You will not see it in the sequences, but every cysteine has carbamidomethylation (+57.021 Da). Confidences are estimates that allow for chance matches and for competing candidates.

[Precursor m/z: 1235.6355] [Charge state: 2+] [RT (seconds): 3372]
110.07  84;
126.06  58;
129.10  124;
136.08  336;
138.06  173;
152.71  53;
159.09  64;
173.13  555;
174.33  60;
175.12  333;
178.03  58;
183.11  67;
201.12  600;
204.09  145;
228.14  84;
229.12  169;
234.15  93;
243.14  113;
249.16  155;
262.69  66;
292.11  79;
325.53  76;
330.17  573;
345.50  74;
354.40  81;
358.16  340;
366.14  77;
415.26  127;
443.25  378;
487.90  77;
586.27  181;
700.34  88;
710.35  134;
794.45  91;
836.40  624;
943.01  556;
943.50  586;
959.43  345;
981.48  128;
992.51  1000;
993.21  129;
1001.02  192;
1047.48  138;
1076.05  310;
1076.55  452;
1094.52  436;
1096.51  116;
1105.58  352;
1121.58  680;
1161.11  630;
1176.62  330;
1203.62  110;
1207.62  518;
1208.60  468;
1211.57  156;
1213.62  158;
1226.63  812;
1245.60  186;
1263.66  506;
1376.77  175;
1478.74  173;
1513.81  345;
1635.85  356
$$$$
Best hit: LDELDLSGNHLSAIRPGSFQGLM
How sure: 0.99
Modifications: none
Elemental formula: C107H172N30O35S
Theoretical neutral mass: 2469.2322 Da
Bonds covered: 12 of 22
Protein: Leucine-rich repeat-containing protein 4C (LRRC4C, Q9HCJ2)
Neutral mass: 2469.256 Da
Residues the ladder does not order: L1-D2, L4-D5, L6-N9, P16-Q20, G21-L22
Marked peaks:
| m/z | ion |
|---|---|
| 110.07 | Imm-H |
| 201.12 | a2 |
| 229.12 | b2 |
| 243.14 | int. EL |
| 330.17 | a3 |
| 358.16 | b3 |
| 586.27 | b5 |
| 836.40 | y8 |
| 943.01 | y18(2+) |
| 992.51 | y9 |
| 1076.05 | b20(2+) |
| 1076.55 | b20(2+) 13C |
| 1094.52 | b10 |
| 1105.58 | y10 |
| 1121.58 | y21(2+) |
| 1161.11 | b22(2+) |
| 1176.62 | y11 |
| 1207.62 | b11 |
| 1226.63 | prec-H2O(2+) |
| 1263.66 | y12 |
| 1376.77 | y13 |
| 1478.74 | b14 |
| 1513.81 | y14 |

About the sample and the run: Material from Homo sapiens was analysed. MS2 fragmentation method: HCD.